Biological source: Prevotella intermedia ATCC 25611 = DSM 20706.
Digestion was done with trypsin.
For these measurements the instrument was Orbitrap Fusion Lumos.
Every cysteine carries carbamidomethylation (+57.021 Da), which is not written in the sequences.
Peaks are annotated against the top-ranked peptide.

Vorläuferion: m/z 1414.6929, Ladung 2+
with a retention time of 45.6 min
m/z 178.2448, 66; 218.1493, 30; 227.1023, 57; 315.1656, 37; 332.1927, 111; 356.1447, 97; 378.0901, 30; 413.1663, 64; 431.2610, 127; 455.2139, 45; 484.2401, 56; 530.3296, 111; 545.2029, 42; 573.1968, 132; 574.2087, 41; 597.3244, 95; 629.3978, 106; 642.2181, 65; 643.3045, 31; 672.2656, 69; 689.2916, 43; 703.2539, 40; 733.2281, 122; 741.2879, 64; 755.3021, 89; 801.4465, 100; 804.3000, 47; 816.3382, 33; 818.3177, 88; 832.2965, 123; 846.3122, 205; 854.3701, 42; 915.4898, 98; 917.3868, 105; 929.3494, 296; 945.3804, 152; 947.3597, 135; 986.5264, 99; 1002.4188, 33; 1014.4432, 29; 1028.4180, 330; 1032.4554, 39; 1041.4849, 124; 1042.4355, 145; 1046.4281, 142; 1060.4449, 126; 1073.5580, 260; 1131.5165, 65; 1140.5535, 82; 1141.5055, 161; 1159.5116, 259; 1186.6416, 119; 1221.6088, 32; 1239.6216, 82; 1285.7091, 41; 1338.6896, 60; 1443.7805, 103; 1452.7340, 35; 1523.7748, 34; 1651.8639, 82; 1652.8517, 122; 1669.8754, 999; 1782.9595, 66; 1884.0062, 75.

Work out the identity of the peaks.
1669.8754 -> y(17), 1028.4180 -> b(9)-H2O, 1073.5580 -> y(11), 1159.5116 -> b(10), 1141.5055 -> b(10)-H2O, 945.3804 -> b(8), 1046.4281 -> b(9), 573.1968 -> int. PEEGC, 431.2610 -> y(4), 832.2965 -> b(7), 733.2281 -> int. PEEGCC, 1652.8517 -> y(17)-NH3, 1186.6416 -> y(12), 332.1927 -> y(3), 530.3296 -> y(5), 629.3978 -> y(6), 917.3868 -> a(8), 1443.7805 -> y(15), 801.4465 -> y(8), 986.5264 -> y(10), 915.4898 -> y(9), 356.1447 -> int. PEE, 597.3244 -> int. PEGTVI, 1651.8639 -> y(17)-H2O, 1884.0062 -> y(19), 672.2656 -> b(6), 1782.9595 -> y(18), 1131.5165 -> a(10), 413.1663 -> int. PEEG, 227.1023 -> int. PE, 484.2401 -> int. PEGTV, 804.3000 -> a(7), 455.2139 -> b(4), 1285.7091 -> y(13), 315.1656 -> y(3)-NH3, 378.0901 -> int. GCC, 218.1493 -> y(2)

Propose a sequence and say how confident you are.
VPEEGCCITIPEGTVISANGDVVVNAK
Confidence in the match: very strong, 99%
Other contenders: none

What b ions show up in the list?
b4, b6, b7, b8, b9 and b10.